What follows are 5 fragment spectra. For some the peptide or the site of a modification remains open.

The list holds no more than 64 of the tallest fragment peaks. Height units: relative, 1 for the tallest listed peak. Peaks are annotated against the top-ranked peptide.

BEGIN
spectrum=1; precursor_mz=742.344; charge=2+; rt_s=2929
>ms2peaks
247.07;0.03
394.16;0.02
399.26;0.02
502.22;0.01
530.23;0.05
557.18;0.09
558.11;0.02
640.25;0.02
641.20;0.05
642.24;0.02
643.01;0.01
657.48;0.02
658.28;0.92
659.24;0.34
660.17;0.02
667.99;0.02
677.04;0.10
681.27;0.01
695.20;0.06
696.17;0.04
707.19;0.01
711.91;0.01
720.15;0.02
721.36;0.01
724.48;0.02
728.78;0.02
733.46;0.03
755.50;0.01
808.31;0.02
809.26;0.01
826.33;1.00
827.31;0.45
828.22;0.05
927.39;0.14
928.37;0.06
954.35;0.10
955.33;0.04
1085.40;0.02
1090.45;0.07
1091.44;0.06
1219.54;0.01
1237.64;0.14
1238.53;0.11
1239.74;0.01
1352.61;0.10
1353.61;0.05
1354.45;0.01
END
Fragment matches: [(247.07, "y2 +DL"), (394.16, "y3 +F"), (557.18, "y4 +Y"), (826.33, "y7 +PGD"), (954.35, "y8 +Q"), (1085.40, "y9 +M"), (530.23, "b5"), (658.28, "b6 +Q"), (927.39, "b9 +PGD"), (1090.45, "b10 +Y"), (1237.64, "b11 +F"), (1352.61, "b12 +D"), (808.31, "y7-H2O"), (640.25, "b6-H2O"), (641.20, "b6-NH3"), (1219.54, "b11-H2O"), (733.46, "precursor-H2O++"), (558.11, "y4 isotope"), (642.24, "b6-NH3 isotope"), (659.24, "b6 isotope"), (809.26, "y7-H2O isotope"), (827.31, "y7 isotope"), (928.37, "b9 isotope"), (955.33, "y8 isotope"), (1091.44, "b10 isotope"), (1238.53, "b11 isotope")]
Sequence: ILGDMQPGDYFDL
Match probability: 99%
Alternatives: none in contention
Formula: C67H98N14O22S
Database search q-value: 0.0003
Protein: Inter-alpha-trypsin inhibitor heavy chain H1 (ITIH1, P19827)
Species: Homo sapiens
Peptide ends: one end was not made by the enzyme

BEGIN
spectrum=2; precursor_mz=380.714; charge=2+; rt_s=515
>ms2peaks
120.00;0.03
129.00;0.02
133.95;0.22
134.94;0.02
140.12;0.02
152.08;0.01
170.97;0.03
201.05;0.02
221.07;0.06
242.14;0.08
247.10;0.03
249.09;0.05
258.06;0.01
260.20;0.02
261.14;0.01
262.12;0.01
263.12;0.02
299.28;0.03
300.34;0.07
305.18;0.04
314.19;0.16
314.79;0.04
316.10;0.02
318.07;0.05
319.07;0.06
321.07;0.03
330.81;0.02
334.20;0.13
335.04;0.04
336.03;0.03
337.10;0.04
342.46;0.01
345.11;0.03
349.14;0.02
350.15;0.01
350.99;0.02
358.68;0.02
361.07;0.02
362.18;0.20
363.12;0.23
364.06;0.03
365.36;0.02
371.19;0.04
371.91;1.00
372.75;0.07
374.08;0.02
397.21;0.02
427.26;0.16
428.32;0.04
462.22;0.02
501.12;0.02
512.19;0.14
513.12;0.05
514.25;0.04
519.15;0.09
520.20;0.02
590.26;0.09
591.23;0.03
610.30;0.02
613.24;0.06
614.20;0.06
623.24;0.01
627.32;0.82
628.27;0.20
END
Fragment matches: [(133.95, "y1 +D"), (247.10, "y2 +L"), (334.20, "y3 +S"), (519.15, "y5 +GQ"), (242.14, "b2 +KL"), (299.28, "b3 +G"), (427.26, "b4 +Q"), (627.32, "b6 +SL"), (314.19, "b6++"), (501.12, "y5-H2O"), (614.20, "y6-H2O"), (371.91, "precursor-H2O++"), (428.32, "b4 isotope"), (520.20, "y5 isotope"), (628.27, "b6 isotope")]
Sequence: KLGQSLD
Match probability: 95%
Alternatives: none in contention
Formula: C32H57N9O12
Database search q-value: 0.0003
Protein: Kininogen-1 (KNG1, P01042)
Species: Homo sapiens
Peptide ends: one end was not made by the enzyme

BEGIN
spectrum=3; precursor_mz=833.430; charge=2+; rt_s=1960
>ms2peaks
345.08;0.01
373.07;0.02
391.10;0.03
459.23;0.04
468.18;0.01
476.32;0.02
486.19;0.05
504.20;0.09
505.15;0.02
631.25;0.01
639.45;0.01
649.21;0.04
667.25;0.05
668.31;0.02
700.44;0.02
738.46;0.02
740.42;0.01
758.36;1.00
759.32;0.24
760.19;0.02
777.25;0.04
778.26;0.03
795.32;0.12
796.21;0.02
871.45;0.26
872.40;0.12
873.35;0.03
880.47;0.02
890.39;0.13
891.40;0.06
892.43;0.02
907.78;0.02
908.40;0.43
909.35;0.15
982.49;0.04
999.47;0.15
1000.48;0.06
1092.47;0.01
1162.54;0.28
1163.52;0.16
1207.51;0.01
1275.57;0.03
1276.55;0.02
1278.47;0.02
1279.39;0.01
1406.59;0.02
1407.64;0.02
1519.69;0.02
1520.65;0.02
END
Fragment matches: [(459.23, "b4"), (1519.69, "b13"), (890.39, "b8-NH3"), (891.40, "b8-NH3 isotope"), (1520.65, "b13 isotope")]
Sequence: ELSEPDVHGQWKLK
Match probability: 55%
Alternatives: none in contention

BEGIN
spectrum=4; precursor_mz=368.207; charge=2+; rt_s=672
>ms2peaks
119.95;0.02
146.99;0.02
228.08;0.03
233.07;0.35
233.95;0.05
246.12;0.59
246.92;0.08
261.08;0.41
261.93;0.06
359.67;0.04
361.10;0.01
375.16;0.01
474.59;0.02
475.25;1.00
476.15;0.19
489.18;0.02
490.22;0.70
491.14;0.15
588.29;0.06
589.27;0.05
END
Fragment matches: [(146.99, "y1 +K"), (589.27, "b6"), (228.08, "b3-H2O"), (246.12, "y2 or b3"), (490.22, "y4 or b5")]
Sequence: SASIMVK
Match probability: 70%
Alternatives: none in contention

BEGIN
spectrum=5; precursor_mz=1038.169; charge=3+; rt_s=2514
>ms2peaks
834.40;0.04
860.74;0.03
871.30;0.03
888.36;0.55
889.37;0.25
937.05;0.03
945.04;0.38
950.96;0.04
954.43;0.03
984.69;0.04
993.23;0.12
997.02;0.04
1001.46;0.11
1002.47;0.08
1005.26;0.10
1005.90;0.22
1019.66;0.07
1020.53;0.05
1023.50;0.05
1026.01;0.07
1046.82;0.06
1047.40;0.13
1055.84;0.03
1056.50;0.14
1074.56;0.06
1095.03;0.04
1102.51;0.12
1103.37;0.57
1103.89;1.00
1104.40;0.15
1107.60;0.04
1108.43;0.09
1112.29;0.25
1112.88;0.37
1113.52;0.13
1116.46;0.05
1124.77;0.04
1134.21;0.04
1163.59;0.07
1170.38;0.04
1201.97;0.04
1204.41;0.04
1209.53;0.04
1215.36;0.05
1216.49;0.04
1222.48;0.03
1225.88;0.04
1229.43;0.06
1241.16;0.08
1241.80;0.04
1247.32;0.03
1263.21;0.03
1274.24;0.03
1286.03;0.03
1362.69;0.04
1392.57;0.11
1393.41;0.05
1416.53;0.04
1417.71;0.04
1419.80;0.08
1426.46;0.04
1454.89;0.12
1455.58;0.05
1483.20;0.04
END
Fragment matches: [(888.36, "y9"), (1001.46, "y10 +L"), (1102.51, "y11 +T"), (1163.59, "y23++"), (1116.46, "b11"), (1229.43, "b12 +L"), (1392.57, "b13 +Y"), (1005.90, "b19++"), (1112.88, "b21++ +TL"), (1454.89, "b28++"), (1103.37, "b21-H2O++"), (889.37, "y9 isotope"), (1002.47, "y10 isotope"), (1393.41, "b13 isotope")]
Sequence: NFPPSQDASGDLYTTSSQLTLPATQCLAGK selected as M+1
Match probability: 80%
Alternatives: none in contention

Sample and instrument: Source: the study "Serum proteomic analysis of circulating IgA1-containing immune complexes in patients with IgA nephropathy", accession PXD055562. The sample under study is from Homo sapiens. Digestion protease: trypsin. MS/MS acquired on LTQ Orbitrap Velos. MS2 resolution: low (0.5 m/z tolerance).